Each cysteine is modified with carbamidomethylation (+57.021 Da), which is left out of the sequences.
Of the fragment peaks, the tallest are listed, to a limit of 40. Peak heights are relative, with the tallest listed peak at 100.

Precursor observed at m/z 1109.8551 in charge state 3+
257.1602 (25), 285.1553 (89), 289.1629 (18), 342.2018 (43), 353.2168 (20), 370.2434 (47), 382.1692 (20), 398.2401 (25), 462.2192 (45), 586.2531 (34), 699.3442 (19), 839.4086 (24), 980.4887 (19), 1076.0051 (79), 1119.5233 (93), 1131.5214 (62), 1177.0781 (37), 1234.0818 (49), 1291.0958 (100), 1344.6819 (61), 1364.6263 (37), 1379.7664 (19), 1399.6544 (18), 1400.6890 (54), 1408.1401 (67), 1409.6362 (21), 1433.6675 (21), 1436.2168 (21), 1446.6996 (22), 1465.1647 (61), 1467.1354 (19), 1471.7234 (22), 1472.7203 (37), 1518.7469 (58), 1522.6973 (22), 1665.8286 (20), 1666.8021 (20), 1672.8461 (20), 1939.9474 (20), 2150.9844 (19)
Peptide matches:
1. GGVALNSFDDLSPDCLGHAGLVYEYTLGEEK as its M+1 isotope: 90%
Molecular formula: C146H220N36O51S; Matched intensity: 57%; Backbone bonds with an ion: 12 of 30; From protein: T-complex protein 1 subunit zeta (CCT6A, P40227); Location: 329-359; Protein's organism: Homo sapiens; Residues the ladder does not order: G1-A4, D9-L11, P13-H18, G20-V22, Y23-E24, Y25-L27, G28-K31
Ions assigned: y4 462.2192, y7 839.4086, y9 1131.5214, y12 1400.6890, y13 1471.7234, y19 2+ 1076.0051, y20 2+ 1119.5233, y23 2+ 1291.0958, y24 2+ 1364.6263, y25 2+ 1408.1401, y26 2+ 1465.1647, b4 285.1553, b5 398.2401, a4 257.1602, a5 370.2434, y13 isotope 1472.7203

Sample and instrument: Species sampled: Homo sapiens. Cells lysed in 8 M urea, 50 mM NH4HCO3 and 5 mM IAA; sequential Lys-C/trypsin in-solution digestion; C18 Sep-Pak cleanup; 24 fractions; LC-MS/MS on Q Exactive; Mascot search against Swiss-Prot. Conditions of this sample: run type: fraction series; strain: MHCC97H; material: cells; health: hepatocellular carcinoma; method: Q Exactive, data-dependent LC-MS/MS; fraction: fraction 8. Method used for fragmentation: HCD.